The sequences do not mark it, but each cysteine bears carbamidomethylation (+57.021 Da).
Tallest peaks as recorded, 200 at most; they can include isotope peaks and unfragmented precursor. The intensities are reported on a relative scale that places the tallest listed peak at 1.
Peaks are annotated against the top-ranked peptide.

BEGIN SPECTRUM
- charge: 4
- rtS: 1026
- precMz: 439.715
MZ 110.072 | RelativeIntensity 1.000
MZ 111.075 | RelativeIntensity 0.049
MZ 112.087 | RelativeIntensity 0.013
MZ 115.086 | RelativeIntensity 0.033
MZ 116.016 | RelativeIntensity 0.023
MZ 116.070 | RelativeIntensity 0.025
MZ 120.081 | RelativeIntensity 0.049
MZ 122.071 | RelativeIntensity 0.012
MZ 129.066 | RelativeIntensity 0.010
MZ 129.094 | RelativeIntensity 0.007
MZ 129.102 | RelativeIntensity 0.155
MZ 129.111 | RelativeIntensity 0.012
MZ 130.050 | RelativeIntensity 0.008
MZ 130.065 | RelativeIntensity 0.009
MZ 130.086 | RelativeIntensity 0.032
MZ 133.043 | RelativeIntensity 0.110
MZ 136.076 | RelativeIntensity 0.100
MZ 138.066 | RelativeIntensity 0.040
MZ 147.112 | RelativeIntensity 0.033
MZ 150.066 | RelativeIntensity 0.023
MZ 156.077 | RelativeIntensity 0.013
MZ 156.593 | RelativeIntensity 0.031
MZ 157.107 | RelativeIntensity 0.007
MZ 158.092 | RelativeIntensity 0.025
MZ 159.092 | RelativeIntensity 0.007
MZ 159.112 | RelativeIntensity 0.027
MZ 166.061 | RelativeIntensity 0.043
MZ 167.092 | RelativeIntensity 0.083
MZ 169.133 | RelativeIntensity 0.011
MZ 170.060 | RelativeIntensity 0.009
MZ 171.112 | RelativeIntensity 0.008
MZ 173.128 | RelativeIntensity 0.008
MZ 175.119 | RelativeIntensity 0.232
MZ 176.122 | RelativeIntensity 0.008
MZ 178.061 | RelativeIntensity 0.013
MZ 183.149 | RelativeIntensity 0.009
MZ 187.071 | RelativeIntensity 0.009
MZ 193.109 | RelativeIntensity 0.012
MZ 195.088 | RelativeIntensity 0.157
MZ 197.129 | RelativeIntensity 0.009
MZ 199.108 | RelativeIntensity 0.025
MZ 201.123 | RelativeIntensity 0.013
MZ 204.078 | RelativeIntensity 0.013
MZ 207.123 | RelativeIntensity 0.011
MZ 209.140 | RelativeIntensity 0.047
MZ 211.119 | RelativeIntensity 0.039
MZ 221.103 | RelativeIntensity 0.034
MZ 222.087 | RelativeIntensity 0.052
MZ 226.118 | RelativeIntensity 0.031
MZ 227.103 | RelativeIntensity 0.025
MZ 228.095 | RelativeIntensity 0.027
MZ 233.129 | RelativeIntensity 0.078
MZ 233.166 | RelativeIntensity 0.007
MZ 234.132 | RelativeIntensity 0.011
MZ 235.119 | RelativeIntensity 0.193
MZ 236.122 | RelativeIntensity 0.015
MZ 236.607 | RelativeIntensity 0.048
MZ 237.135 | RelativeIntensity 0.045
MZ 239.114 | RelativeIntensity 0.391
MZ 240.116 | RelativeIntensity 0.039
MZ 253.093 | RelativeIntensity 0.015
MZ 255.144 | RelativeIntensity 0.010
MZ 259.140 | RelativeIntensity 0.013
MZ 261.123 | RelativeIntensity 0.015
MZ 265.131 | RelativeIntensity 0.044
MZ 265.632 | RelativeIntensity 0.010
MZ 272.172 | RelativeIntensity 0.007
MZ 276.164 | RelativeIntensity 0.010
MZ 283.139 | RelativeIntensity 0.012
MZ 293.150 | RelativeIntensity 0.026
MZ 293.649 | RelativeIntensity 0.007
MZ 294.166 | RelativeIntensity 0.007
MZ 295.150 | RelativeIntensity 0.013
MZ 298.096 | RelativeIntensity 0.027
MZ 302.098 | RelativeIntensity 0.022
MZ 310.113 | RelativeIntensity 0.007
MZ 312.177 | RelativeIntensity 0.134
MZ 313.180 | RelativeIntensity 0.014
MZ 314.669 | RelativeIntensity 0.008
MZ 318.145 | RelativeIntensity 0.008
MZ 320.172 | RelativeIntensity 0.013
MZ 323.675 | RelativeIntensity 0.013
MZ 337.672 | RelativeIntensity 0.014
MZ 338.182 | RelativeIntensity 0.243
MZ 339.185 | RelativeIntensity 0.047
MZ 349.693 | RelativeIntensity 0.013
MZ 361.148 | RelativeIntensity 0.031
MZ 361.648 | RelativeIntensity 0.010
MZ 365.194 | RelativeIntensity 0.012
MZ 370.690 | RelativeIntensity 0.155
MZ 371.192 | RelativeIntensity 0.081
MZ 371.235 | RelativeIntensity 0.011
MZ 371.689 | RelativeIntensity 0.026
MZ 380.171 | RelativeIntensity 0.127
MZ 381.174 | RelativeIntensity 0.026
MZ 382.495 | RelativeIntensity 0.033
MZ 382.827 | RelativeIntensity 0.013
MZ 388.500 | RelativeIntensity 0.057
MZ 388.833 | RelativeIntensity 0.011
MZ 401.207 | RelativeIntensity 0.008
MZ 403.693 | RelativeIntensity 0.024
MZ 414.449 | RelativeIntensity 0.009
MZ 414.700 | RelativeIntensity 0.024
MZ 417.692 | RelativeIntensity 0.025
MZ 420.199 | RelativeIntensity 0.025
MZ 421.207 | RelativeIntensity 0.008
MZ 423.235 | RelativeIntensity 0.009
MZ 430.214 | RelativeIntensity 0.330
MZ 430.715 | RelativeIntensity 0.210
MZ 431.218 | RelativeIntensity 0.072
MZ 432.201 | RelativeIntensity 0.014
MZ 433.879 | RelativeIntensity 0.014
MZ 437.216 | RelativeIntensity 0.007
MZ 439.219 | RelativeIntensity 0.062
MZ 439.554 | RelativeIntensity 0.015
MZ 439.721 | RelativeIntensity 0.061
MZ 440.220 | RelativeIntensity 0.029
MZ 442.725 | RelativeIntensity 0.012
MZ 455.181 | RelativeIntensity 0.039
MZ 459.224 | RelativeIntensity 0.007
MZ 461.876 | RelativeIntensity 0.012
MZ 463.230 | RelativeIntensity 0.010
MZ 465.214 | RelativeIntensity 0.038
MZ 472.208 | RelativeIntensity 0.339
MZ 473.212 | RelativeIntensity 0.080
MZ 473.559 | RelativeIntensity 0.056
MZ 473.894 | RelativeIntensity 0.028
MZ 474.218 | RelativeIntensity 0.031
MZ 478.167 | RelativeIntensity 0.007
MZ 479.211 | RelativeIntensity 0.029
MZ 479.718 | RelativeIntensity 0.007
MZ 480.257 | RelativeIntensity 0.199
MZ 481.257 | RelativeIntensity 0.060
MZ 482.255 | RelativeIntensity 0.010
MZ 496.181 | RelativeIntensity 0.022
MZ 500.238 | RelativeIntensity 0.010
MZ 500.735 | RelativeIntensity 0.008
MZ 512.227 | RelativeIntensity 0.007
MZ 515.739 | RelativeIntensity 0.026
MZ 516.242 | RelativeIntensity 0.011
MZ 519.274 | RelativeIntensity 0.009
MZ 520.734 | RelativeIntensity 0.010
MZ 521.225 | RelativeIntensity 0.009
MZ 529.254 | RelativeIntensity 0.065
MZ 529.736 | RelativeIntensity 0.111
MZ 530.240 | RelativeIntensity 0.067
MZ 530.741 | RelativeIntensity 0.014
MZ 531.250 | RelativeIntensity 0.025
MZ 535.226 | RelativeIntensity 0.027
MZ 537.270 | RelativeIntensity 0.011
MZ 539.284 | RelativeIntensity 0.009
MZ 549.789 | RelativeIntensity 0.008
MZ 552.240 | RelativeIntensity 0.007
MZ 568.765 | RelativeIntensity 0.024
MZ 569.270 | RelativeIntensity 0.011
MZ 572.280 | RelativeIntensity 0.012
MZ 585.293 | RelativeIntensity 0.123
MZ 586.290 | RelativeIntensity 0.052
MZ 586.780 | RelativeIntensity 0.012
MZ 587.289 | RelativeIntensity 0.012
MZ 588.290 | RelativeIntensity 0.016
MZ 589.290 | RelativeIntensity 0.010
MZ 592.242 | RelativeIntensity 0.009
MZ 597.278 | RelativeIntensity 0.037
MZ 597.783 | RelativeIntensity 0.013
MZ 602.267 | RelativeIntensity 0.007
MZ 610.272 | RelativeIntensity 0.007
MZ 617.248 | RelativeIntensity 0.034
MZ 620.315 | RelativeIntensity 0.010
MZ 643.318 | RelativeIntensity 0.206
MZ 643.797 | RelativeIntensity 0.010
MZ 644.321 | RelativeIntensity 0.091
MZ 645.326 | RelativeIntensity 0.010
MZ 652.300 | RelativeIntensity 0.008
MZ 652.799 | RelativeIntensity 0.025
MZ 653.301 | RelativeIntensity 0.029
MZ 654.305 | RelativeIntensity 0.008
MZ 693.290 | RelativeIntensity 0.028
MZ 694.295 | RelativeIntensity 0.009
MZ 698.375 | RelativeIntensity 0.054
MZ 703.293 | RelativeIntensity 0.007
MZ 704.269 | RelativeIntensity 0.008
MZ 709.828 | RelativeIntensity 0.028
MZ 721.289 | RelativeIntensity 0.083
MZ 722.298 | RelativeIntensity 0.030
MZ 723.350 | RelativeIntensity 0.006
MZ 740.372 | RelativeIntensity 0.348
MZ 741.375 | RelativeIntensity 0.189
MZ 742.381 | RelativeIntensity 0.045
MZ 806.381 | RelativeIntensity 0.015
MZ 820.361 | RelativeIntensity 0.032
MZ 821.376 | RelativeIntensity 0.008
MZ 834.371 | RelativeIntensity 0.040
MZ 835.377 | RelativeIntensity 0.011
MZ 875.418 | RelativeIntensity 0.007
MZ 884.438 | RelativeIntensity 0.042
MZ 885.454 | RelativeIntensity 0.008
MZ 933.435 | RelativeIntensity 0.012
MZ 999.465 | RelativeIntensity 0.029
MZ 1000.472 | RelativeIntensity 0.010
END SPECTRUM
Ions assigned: [(175.119, "y1 +R"), (312.177, "y2 +H"), (156.593, "y2^2"), (472.208, "y3 +C"), (236.607, "y3^2"), (585.293, "y4 +L"), (293.150, "y4^2"), (698.375, "y5 +L"), (349.693, "y5^2"), (884.438, "y7 +GE"), (442.725, "y7^2"), (999.465, "y8 +D"), (500.238, "y8^2"), (568.765, "y9^2 +H"), (597.278, "y10^2 +G"), (709.828, "y12^2 +PQ"), (473.559, "y12^3"), (414.449, "y14^4 +HV"), (239.114, "b2 +TH"), (338.182, "b3 +V"), (620.315, "b6 +PQG"), (465.214, "b9^2 +HDG"), (529.736, "b10^2 +E"), (157.107, "y1-H2O"), (158.092, "y1-NH3"), (294.166, "y2-H2O"), (295.150, "y2-NH3"), (455.181, "y3-NH3"), (228.095, "y3-NH3^2"), (652.300, "y11-H2O^2"), (652.799, "y11-NH3^2"), (221.103, "b2-H2O"), (320.172, "b3-H2O"), (520.734, "b10-H2O^2"), (521.225, "b10-NH3^2"), (211.119, "a2"), (167.092, "int. GH-CO"), (169.133, "int. VP-CO"), (187.071, "int. GE"), (195.088, "int. GH"), (197.129, "int. VP"), (209.140, "int. HV-CO"), (226.118, "int. PQ"), (237.135, "int. HV"), (253.093, "int. HD"), (283.139, "int. PQG"), (298.096, "int. CH"), (302.098, "int. DGE"), (310.113, "int. GHD"), (420.199, "int. PQGH"), (535.226, "int. PQGHD"), (592.242, "int. PQGHDG"), (110.072, "immonium H"), (112.087, "immonium R-NH3"), (133.043, "immonium C(cam)"), (111.075, "immonium H isotope"), (176.122, "y1 isotope"), (240.116, "b2 isotope"), (293.649, "y4^2 isotope"), (313.180, "y2 isotope"), (339.185, "b3 isotope"), (473.212, "y3 isotope"), (473.894, "y12^3 isotope"), (474.218, "y3 2nd isotope"), (500.735, "y8^2 isotope"), (530.240, "b10^2 isotope"), (530.741, "b10^2 2nd isotope"), (569.270, "y9^2 isotope"), (597.783, "y10^2 isotope"), (653.301, "y11-NH3^2 isotope"), (1000.472, "y8 isotope")]
Suggested sequence: THVPQGHDGELLCHR (confidence 99%)
Modifications: only the fixed ones | Formula: C73H114N26O23S | Share of listed intensity explained: 48% | Bonds covered: 13 of 14 | Protein's organism: Homo sapiens | Measured neutral mass: 1754.831 Da

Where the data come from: organism=Homo sapiens. Recorded for this sample: material: urine; clinical group: healthy; extract: protein fraction (ultrafiltration retentate, digested); fraction: fraction 7-9; method: LC-MS/MS, Q Exactive. Fragmented using HCD.